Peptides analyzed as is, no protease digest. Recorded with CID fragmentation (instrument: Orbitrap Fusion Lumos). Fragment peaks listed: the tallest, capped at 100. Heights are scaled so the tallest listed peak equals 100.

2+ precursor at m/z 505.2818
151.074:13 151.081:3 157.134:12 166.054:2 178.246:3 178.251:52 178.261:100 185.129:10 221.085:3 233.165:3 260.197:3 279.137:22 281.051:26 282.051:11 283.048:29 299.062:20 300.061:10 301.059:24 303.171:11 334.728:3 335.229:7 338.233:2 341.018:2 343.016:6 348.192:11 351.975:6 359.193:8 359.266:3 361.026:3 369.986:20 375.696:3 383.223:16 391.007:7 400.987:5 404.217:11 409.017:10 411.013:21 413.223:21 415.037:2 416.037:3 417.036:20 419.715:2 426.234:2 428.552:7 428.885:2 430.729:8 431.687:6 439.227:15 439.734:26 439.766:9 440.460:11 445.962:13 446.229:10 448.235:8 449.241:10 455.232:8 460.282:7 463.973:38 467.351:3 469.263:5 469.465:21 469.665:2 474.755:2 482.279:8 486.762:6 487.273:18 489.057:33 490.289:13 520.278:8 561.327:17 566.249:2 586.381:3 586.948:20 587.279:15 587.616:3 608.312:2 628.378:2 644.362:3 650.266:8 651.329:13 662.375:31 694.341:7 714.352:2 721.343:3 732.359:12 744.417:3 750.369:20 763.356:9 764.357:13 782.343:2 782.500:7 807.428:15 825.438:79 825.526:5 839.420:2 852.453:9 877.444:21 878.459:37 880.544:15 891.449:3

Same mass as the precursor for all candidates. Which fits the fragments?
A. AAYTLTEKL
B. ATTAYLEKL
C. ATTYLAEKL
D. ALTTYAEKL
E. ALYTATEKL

The answer is E.

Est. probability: 99%
Fragment matches: {"157.134": "a2", "185.129": "b2", "260.197": "y2", "348.192": "b3", "359.193": "TEK internal", "404.217": "y7-H2O^2+", "413.223": "y7^2+", "430.729": "b8-H2O^2+", "439.734": "b8^2+", "449.241": "b4", "490.289": "y4", "520.278": "b5", "561.327": "y5", "644.362": "y6-H2O", "662.375": "y6", "732.359": "b7-H2O", "750.369": "b7", "807.428": "y7-H2O", "825.438": "y7", "878.459": "b8"}